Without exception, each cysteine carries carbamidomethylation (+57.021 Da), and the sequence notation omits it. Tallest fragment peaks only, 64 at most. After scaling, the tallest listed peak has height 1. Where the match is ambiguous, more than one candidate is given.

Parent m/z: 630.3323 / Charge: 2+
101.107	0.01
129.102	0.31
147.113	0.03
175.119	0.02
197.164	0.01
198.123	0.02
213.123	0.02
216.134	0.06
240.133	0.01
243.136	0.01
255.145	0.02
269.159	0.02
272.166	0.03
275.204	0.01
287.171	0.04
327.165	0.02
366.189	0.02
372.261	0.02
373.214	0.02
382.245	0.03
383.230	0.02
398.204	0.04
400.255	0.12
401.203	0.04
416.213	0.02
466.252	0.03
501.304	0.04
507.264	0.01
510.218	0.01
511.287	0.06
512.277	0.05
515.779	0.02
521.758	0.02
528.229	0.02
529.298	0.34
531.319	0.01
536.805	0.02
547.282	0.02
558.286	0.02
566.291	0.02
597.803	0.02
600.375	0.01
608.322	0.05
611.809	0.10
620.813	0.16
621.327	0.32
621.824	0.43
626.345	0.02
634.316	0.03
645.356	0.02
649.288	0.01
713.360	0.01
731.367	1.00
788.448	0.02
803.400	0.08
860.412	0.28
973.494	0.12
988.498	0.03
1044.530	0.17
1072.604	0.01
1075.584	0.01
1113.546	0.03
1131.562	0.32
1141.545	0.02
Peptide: KSALEPSSSTPR - secure
PTMs: none
Share of listed intensity explained: 74%
Bond coverage: 9 of 11
Order not shown by the fragments: S8-T10
Annotation:
101.107  a1
175.119  y1
198.123  b2-H2O
216.134  b2
255.145  y2-NH3
269.159  b3-H2O
287.171  b3
366.189  y7++
372.261  a4
382.245  b4-H2O
383.230  b4-NH3
400.255  b4
401.203  int. SALE
501.304  a5
511.287  b5-H2O
529.298  b5
547.282  y5
566.291  y11++
621.327  prec-H2O++
621.824  prec-NH3++
626.345  b6
634.316  y6
713.360  y7-H2O
731.367  y7
860.412  y8
973.494  y9
988.498  b10
1044.530  y10
1113.546  y11-H2O
1131.562  y11

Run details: Precursors were fragmented using HCD. The sample consists of synthetic peptides.